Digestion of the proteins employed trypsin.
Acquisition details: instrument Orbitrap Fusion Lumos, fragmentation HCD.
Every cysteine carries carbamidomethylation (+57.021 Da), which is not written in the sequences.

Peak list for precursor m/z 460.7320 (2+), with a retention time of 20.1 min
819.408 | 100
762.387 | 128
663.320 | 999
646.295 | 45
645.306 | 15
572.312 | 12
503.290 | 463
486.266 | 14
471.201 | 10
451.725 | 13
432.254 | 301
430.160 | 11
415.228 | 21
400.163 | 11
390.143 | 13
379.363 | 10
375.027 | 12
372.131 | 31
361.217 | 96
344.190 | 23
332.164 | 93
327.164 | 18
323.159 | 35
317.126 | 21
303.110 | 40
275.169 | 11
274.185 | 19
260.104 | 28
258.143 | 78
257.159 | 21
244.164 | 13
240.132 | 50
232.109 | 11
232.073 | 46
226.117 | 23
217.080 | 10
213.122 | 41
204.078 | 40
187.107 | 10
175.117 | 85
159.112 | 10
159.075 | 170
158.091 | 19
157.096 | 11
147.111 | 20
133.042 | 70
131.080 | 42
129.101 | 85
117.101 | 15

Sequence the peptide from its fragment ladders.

The precursor appears at m/z 460.7320 with charge 2+; its neutral mass is 919.449 Da.

Beginning at water plus a proton (19.018), read the y ions from the C-terminus:
y1 175.117: +156.099 = R
y2 274.185: +99.068 = V
y3 361.217: +87.032 = S
y4 432.254: +71.037 = A
y5 503.290: +71.036 = A
y6 663.320: +160.030 = C(+57.02)
y7 762.387: +99.067 = V
y8 819.408: +57.021 = G
End of the y ladder to MH+: 101.05 = T

The b series is read from the N-terminus and starts from a proton (1.007):
b2 159.075: +158.068 = a mass that would fit A + S, or G + T
b3 258.143: +99.068 = V

TGVCAASVR matches; calculated mass 919.455 Da.

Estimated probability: 99%
Explained peaks:
129.101: internal GV-CO
131.080: a2
133.042: immonium C(cam)
157.096: internal GV
158.091: y1-NH3
159.075: b2
159.112: internal SV-CO
175.117: y1
187.107: internal SV
204.078: internal CA-CO
232.073: internal CA
232.109: internal VC-CO
240.132: b3-H2O
257.159: y2-NH3
258.143: b3
260.104: internal VC
274.185: y2
303.110: internal CAA
317.126: internal GVC
323.159: y6-H2O++
332.164: y6++
344.190: y3-NH3
361.217: y3
390.143: internal CAAS
400.163: b4-H2O
415.228: y4-NH3
432.254: y4
451.725: parent-H2O++
471.201: b5-H2O
486.266: y5-NH3
503.290: y5
645.306: y6-H2O
646.295: y6-NH3
663.320: y6
762.387: y7
819.408: y8